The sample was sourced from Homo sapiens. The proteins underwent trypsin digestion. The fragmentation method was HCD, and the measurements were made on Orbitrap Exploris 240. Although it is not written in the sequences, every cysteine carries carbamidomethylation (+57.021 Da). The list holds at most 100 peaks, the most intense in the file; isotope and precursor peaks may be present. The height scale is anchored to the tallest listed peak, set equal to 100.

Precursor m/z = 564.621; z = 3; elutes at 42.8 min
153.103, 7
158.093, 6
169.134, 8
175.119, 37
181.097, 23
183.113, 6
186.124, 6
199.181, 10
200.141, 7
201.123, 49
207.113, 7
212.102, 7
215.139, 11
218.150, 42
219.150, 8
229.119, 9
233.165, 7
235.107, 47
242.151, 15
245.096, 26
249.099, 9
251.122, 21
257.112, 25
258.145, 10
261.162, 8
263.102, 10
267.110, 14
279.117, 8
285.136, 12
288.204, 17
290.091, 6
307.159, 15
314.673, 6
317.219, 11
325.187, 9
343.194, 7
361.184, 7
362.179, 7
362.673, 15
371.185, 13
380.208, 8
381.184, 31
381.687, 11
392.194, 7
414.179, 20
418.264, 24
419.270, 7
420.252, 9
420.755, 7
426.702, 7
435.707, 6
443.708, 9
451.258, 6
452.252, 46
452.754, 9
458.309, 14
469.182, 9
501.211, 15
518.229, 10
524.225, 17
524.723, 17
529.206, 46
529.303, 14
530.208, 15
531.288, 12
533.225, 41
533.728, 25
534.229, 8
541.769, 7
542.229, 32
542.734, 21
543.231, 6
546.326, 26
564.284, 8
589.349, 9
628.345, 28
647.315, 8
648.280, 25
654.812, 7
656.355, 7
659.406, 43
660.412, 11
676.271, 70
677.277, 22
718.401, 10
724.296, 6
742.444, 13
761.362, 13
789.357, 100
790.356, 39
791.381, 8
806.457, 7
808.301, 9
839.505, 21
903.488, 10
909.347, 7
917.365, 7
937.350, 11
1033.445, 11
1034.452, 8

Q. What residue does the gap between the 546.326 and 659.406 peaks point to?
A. The observed gap, 113.080, agrees with the residue mass of leucine or isoleucine (L/I), 113.084.

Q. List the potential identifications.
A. DFEHFLPM[Oxidation]LQTVAK (0.99)

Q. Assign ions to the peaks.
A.
y2-18	200.14
y2-17	201.12
y2	218.15
a2	235.11
b2-18	245.10
b2	263.10
y3	317.22
int FEH	414.18
y4	418.26
y4 isotope	419.27
y8-64^2+	420.25
y8-64^2+ isotope	420.76
b7^2+	443.71
y8^2+	452.25
y8^2+ isotope	452.75
a4	501.21
b4	529.21
y5-17	529.30
b4 isotope	530.21
y5	546.33
a5	648.28
y6	659.41
y6 isotope	660.41
b5	676.27
b5 isotope	677.28
y7-64	742.44
a6	761.36
b6	789.36
b6 isotope	790.36
y8	903.49
b8	1033.45
b8 isotope	1034.45

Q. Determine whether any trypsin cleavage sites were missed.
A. Count: 0.